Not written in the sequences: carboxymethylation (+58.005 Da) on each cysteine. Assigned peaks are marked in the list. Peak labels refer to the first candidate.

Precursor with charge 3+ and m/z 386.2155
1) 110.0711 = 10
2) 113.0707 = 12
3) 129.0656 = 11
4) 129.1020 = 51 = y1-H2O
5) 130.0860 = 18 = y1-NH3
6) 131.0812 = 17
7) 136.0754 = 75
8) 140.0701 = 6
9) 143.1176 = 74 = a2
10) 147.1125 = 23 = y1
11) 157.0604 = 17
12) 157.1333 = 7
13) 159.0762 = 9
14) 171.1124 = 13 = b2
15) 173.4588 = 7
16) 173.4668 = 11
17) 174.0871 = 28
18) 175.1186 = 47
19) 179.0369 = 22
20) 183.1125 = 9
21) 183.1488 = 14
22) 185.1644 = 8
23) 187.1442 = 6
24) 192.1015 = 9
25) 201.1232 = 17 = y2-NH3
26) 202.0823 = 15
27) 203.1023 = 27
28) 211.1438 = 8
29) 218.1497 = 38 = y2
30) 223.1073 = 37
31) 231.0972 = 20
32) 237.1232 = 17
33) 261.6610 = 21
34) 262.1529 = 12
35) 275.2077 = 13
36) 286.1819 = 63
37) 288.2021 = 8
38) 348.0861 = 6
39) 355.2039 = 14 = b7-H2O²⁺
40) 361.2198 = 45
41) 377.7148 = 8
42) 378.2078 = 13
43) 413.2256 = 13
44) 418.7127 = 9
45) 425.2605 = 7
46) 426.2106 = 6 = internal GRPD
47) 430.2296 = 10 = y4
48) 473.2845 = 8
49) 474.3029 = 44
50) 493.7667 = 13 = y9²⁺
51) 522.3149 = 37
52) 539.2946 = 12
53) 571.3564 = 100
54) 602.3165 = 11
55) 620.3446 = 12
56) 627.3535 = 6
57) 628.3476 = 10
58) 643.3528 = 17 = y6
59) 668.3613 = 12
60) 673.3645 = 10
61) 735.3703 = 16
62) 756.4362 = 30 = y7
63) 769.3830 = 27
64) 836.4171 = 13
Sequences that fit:
- AVTELGRPDAK (near certain)
PTMs: none; Chemical formula: C49H85N15O17; Cleavages seen: 6 of 10; Precursor neutral mass: 1155.625 Da

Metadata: Species sampled: Sus scrofa. Experimental condition: material: vocal fold; treatment: decellularized. Proteolysis: trypsin. MS instrument: Orbitrap Fusion.